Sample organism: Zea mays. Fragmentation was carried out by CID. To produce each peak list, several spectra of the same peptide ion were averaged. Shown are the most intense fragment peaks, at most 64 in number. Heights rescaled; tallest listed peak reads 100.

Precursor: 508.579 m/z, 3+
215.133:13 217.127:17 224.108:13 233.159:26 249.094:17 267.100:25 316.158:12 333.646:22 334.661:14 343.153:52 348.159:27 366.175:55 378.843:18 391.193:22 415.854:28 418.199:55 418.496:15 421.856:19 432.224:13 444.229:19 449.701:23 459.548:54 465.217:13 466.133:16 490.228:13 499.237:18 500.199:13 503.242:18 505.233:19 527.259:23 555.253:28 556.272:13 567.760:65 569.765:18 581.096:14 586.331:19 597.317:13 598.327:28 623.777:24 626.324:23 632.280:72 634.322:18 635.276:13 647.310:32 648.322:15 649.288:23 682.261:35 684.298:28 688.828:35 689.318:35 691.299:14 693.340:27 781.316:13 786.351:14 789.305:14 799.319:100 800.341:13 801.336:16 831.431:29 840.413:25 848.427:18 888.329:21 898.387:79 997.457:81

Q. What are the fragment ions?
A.
418.199	y_3 +DQR
555.253	y_4 +H
684.298	y_5 +E
799.319	y_6 +D
898.387	y_7 +V
449.701	y_7 2+
997.457	y_8 +V
499.237	y_8 2+
567.760	y_9 2+ +H
378.843	y_9 3+
632.280	y_10 2+ +E
421.856	y_10 3+
688.828	y_11 2+ +L
459.548	y_11 3+
527.259	b_4
626.324	b_5 +V
840.413	b_7 +VD
333.646	y_5-H2O 2+
781.316	y_6-H2O
490.228	y_8-H2O 2+
623.777	y_10-NH3 2+
233.159	a_2
598.327	a_5
348.159	EHV-H2O internal
366.175	EHV internal
689.318	y_11 2+ M+1

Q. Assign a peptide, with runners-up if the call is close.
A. {"FLEHVVDEHDQR": "99%"}